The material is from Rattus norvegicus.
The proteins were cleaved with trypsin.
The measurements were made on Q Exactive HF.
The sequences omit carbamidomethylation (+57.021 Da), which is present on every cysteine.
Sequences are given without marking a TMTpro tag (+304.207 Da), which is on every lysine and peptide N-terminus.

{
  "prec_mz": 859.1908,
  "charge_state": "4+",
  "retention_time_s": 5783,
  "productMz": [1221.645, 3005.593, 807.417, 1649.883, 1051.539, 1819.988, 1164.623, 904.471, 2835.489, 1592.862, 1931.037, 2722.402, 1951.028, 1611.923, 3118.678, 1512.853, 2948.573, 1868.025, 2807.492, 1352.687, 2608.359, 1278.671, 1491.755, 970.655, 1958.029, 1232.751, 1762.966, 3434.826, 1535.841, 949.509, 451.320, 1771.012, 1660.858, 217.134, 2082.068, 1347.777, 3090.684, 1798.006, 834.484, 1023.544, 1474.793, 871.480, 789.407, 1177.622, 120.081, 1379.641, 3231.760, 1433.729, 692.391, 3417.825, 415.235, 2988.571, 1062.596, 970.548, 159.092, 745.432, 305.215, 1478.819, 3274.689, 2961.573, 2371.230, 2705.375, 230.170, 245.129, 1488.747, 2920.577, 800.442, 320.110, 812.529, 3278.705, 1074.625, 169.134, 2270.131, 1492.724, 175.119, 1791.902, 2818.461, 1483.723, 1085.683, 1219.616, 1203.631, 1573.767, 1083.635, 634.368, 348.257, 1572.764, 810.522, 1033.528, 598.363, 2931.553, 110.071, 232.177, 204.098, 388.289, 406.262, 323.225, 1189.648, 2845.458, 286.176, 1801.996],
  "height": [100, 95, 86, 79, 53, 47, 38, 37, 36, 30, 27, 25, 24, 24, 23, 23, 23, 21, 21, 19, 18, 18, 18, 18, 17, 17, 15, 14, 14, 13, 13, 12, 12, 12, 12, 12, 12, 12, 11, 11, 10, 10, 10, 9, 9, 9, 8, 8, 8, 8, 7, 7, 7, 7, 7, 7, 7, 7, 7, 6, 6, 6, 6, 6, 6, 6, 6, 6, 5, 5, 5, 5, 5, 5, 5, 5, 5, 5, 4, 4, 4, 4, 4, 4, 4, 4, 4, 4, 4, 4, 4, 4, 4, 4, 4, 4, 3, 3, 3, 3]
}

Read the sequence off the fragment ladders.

Precursor record: m/z 859.1908 | charge 4+ | neutral mass 3432.734 Da.

y-ion series, C-terminus onward, starting at 19.018 (water plus a proton):
y1 451.320: +432.302 = K(+304.21)
y3 970.655: +519.335 = possibly K(+304.21) + S
y4 1085.683: +115.028 = D
y5 1232.751: +147.068 = F
y6 1347.777: +115.026 = D
y7 1478.819: +131.042 = M
y8 1535.841: +57.022 = G
y9 1592.862: +57.021 = G
y10 1649.883: +57.021 = G
y11 1762.966: +113.083 = L/I
y12 1819.988: +57.022 = G
y13 1951.028: +131.040 = M
y14 2082.068: +131.040 = M
y16 2270.131: +188.063 = possibly G + M, or S + T
Mass difference, last y ion to MH+: 1163.61 = a gap of unknown composition

For the b series, read from the N-terminus and start from a proton (1.007):
b1 406.262: +405.255 = T with the terminal +304.21
b? 692.391: +286.129 = a gap of unknown composition
b? 807.417: +115.026 = D
b? 904.471: +97.054 = P
b? 1051.539: +147.068 = F
b? 1164.623: +113.084 = L/I
b? 1221.645: +57.022 = G
b? 1352.687: +131.042 = M
b? 1483.723: +131.036 = M

So far the sequence reads T[gap 286.129]DPFLGMMMGLGGGMDFD[gap 519.335]K, with masses in place of the unread parts. Any L could be I.

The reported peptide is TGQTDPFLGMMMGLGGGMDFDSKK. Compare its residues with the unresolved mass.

286.129 = GQT (calculated 286.128)
519.335 = SK(+304.21) (calculated 519.334)
Whole peptide: calculated 3432.737 Da, measured 3432.734.

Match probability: 99%
Peak assignments: [(1221.65, "b9"), (807.42, "b5"), (1649.88, "y10"), (1051.54, "b7"), (1819.99, "y12"), (1164.62, "b8"), (904.47, "b6"), (1592.86, "y9"), (1951.03, "y13"), (1352.69, "b10"), (970.66, "y3"), (1232.75, "y5"), (1762.97, "y11"), (1535.84, "y8"), (451.32, "y1"), (217.13, "internal-PF-CO"), (2082.07, "y14"), (1347.78, "y6"), (1023.54, "a7"), (789.41, "b5-H2O"), (120.08, "Imm-F"), (692.39, "b4"), (415.24, "internal-PFLG"), (305.22, "intact tag"), (1478.82, "y7"), (245.13, "internal-PF"), (320.11, "internal-GMM"), (2270.13, "y16"), (1483.72, "b11"), (1085.68, "y4"), (1203.63, "b9-H2O"), (1033.53, "b7-H2O"), (406.26, "b1")]